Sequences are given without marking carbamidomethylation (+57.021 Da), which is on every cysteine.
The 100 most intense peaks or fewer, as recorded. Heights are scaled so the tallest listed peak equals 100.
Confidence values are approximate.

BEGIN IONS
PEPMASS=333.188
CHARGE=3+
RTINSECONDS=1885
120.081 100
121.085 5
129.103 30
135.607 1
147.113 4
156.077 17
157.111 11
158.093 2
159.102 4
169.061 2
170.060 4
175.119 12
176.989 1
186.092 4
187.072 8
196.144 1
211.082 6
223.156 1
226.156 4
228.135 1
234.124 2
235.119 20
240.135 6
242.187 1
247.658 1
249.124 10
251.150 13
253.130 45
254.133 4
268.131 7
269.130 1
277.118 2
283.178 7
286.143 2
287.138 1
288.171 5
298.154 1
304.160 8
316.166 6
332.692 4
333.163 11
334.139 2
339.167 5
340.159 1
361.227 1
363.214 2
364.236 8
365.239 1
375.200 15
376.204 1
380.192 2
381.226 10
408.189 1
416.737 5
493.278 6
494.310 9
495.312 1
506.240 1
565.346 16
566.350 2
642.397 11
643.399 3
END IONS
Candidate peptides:
- FEGVALKPH, near certain, 99%
Modifications: none | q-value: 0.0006 | From protein: HIT family protein (BruAb1_1174, Q57CX1) | Organism: Brucella abortus | Cleavage: one end was not made by the enzyme | Order not fixed by the main ion series: F1-E2, G3-V4
Ion assignments: imm. F 120.081; imm. F M+1 121.085; y1 156.077; int. EG-18 169.061; int. EG 187.072; int. KP 226.156; int. GVA 228.135; y2-18 235.119; int. LK 242.187; y4(2+) 247.658; a2 249.124; y2 253.130; y2 M+1 254.133; int. EGV-18 268.131; b2 277.118; y5(2+) 283.178; int. EGV 286.143; y3-18 363.214; y3 381.226; y8-18(2+) 416.737; y4 494.310; y4 M+1 495.312; y5 565.346; y5 M+1 566.350

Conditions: The sample was taken from Brucella abortus. Experimental condition: strain: 104-M; material: cells. Digestion was done with trypsin. The instrument used was Q Exactive.